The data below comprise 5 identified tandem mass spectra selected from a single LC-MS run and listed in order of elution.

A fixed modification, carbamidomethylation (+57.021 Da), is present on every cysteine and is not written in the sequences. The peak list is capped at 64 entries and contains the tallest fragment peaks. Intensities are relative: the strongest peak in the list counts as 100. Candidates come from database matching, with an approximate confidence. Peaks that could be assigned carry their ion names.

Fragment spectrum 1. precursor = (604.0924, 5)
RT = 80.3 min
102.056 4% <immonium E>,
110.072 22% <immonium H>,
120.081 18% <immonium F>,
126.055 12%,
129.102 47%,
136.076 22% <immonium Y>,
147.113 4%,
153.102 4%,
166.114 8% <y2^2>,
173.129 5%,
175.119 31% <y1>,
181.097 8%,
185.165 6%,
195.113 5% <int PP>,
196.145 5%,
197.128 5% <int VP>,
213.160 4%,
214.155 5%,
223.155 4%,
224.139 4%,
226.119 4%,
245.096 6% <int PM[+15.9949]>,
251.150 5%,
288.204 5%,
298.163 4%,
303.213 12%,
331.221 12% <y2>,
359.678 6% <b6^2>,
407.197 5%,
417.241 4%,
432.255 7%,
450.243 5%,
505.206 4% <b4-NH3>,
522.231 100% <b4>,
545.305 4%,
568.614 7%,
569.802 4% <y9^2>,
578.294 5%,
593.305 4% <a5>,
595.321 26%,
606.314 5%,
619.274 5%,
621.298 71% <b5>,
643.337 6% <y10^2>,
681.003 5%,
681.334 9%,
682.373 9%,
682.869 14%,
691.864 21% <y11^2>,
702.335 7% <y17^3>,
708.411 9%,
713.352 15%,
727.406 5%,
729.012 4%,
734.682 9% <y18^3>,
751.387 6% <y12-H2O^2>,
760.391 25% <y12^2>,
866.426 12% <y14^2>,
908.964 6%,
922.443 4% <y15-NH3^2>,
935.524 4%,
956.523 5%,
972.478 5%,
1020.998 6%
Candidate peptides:
1) RSYDVPPPPM[+15.9949]EPDHPFYSNISKDRR (secure, 99%)
PTMs: oxidation on M10; Molecular formula: C133H198N38O41S

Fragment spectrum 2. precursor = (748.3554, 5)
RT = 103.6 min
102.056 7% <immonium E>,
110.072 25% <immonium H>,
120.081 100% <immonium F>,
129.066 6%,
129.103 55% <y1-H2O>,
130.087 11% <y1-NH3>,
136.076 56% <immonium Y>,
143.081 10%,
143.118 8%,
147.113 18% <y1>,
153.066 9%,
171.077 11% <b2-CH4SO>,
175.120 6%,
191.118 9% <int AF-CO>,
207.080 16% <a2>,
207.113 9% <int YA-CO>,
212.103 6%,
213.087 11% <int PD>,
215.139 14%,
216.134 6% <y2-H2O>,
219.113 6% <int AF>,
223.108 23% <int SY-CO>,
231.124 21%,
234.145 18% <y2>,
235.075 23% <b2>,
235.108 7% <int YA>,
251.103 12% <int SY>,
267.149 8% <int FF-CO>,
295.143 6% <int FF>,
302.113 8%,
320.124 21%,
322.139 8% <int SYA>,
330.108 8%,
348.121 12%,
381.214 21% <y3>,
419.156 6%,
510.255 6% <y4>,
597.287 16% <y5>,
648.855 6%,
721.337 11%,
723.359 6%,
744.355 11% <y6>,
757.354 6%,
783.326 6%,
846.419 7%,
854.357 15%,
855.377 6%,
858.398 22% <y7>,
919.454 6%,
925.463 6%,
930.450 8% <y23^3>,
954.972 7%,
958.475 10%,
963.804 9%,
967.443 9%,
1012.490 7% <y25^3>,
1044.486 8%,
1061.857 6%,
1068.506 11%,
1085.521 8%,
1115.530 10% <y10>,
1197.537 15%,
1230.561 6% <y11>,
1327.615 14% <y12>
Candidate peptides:
1) M[+15.9949]SSYAFFVQTCREEHKKKHPDASVNFSEFSK (probable, 90%)
PTMs: oxidation on M1; Molecular formula: C165H245N45O51S2

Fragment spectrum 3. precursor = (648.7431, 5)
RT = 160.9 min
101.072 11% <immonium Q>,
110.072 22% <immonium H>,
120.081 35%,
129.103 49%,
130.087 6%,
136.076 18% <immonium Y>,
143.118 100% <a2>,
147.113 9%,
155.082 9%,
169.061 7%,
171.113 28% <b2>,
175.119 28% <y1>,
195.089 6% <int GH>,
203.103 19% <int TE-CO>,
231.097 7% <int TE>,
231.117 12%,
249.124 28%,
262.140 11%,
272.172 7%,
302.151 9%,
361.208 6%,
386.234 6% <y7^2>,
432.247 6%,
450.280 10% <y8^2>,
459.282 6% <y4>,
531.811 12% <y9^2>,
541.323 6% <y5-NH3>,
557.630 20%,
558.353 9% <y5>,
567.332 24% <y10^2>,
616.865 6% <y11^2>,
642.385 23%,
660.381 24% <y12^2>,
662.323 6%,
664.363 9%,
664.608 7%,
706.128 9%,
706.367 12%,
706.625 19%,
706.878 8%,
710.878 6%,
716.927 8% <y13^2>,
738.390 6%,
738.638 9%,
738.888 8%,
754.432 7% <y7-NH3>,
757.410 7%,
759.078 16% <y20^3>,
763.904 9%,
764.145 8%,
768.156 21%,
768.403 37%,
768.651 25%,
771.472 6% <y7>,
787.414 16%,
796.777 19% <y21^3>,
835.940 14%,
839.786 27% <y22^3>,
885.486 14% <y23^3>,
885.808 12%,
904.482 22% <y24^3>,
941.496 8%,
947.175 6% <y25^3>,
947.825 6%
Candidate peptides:
1) AVTEQGHELSNEERNLLSVAYKNVVGARR (secure, 99%)
PTMs: none; Molecular formula: C137H227N45O46

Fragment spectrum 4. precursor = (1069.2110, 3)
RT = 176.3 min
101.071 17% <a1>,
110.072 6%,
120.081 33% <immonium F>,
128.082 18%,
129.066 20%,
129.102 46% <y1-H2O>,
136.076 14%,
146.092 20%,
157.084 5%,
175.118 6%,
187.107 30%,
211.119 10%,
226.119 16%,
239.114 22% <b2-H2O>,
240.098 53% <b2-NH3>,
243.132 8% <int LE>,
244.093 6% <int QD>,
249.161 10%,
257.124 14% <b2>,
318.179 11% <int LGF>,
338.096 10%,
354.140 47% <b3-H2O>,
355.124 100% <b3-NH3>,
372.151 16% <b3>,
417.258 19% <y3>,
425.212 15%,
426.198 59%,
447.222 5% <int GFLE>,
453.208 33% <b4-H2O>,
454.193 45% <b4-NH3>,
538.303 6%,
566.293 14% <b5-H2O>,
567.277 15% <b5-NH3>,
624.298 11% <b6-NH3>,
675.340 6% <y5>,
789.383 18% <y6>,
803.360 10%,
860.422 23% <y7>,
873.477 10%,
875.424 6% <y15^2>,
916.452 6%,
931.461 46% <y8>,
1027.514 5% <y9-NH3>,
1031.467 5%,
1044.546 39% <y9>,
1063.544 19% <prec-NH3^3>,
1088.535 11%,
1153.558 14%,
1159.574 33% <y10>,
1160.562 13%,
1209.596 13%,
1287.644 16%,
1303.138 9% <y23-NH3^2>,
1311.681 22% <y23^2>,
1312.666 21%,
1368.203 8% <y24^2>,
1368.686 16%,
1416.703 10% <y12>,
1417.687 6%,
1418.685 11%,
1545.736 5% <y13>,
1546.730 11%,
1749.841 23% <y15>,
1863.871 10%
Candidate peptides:
1) QQDVLGFLEANKIGFEEKDIAANEENRK (secure, 99%)
PTMs: none; Molecular formula: C139H221N39O48

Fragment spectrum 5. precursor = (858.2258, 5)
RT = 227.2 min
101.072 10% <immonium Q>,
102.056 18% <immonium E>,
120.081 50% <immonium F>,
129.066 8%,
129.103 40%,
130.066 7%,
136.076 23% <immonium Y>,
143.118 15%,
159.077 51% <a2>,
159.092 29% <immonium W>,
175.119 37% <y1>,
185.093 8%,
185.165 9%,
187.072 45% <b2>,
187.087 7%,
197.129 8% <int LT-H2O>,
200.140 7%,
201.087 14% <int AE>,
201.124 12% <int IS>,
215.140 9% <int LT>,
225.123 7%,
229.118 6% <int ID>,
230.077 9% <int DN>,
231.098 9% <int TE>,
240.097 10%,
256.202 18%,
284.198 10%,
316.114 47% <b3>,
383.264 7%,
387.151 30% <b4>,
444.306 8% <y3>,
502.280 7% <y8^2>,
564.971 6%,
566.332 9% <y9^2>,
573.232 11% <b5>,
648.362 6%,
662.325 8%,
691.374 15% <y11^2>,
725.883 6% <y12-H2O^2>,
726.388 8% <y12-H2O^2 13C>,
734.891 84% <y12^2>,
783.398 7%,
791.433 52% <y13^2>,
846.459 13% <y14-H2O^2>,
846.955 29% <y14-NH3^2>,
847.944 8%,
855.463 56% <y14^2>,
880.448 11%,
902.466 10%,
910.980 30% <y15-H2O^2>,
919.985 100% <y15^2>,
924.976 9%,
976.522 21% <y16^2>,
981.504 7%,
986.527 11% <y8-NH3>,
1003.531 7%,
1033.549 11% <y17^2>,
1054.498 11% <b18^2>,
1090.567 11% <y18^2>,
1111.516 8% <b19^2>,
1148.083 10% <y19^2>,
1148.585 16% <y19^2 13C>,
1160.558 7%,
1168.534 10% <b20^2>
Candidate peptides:
1) DAEAWFNEKSKELTTEIDNNIEQISSYKSEITELRR (probable, 90%)
PTMs: none; Molecular formula: C185H292N50O67

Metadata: Sample species: Homo sapiens. The sample: material: peripheral blood mononuclear cells; treatment: inflammatory stimulation; extract: cytoplasmic protein fraction; method: Q Exactive, shotgun LC-MS/MS. Digestion enzyme: trypsin. Fragmentation used: HCD.